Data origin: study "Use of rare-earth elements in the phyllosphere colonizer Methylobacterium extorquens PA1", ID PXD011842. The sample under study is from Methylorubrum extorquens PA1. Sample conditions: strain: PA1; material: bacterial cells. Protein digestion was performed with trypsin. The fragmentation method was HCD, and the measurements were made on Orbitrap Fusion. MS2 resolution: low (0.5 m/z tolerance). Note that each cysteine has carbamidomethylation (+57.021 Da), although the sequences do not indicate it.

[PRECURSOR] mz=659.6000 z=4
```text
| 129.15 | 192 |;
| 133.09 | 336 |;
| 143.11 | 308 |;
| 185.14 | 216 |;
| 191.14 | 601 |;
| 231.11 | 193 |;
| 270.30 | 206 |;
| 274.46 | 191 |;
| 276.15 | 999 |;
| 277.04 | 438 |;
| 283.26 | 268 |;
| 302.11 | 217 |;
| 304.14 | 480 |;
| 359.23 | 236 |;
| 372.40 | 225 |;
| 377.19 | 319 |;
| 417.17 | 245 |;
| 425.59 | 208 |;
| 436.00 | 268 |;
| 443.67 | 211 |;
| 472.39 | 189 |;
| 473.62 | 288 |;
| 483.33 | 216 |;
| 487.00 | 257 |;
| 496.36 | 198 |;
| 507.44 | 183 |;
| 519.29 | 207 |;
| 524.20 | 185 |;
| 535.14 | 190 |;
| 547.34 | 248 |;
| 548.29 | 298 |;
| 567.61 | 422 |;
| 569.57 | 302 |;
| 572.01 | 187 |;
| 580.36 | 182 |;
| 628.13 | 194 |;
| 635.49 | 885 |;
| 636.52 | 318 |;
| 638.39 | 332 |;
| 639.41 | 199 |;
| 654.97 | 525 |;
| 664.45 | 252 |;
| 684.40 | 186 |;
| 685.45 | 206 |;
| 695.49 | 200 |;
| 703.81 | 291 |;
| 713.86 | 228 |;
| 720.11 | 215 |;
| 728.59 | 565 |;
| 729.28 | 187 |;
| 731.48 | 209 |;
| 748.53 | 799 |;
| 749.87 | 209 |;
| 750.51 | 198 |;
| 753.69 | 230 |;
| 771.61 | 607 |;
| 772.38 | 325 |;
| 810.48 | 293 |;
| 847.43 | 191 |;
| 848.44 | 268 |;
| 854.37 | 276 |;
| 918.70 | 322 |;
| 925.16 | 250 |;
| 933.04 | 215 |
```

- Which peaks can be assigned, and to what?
  y2+ = 304.14; y4+ = 548.29; y5+ = 635.49; y6+ = 748.53; y7+ = 847.43; y8+ = 918.70; y11++ = 664.45; y16++ = 933.04; b2+ = 270.30; b6+ = 684.40; b7+ = 771.61; b12++ = 654.97; b13++ = 728.59; y6-NH3+ = 731.48; y5+ M+1 = 636.52

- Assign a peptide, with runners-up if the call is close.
  * IRPDAMSPLQQAFYVAVLSMIER [secure]

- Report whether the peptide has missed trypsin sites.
  None were missed.

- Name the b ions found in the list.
  b2, b6, b7, b12 and b13.